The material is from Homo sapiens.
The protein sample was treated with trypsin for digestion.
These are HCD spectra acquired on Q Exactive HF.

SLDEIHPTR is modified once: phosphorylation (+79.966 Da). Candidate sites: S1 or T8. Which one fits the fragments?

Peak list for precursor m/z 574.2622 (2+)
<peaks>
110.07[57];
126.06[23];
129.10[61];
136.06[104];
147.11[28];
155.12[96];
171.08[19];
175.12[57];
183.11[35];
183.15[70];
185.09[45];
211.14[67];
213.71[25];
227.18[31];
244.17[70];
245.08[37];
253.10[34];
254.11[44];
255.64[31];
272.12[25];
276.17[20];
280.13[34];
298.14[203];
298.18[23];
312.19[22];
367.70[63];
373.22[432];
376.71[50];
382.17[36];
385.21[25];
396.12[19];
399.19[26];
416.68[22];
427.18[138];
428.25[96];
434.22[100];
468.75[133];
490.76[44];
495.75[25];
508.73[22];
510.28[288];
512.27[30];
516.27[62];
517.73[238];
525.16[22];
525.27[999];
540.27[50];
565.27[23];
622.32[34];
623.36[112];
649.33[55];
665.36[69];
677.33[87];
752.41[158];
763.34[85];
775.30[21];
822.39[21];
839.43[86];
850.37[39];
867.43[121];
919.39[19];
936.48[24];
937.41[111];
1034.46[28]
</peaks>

y3 at 373.22, y4 at 510.28 and y6 at 752.41 can be explained by S1 but not by T8. The site is S1: S[Phospho]LDEIHPTR.

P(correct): 99%
Fragment ions: [(110.07, "immonium H"), (175.12, "y1"), (183.11, "b2-H3PO4"), (245.08, "internal DE"), (253.10, "a2"), (255.64, "y4++"), (276.17, "y2"), (298.14, "b3-H3PO4"), (312.19, "y5++"), (367.70, "y6-H2O++"), (373.22, "y3"), (376.71, "y6++"), (396.12, "b3"), (427.18, "b4-H3PO4"), (434.22, "y7++"), (490.76, "y8++"), (510.28, "y4"), (525.16, "b4"), (525.27, "prec-H3PO4++"), (540.27, "b5-H3PO4"), (623.36, "y5"), (677.33, "b6-H3PO4"), (752.41, "y6"), (775.30, "b6"), (867.43, "y7")]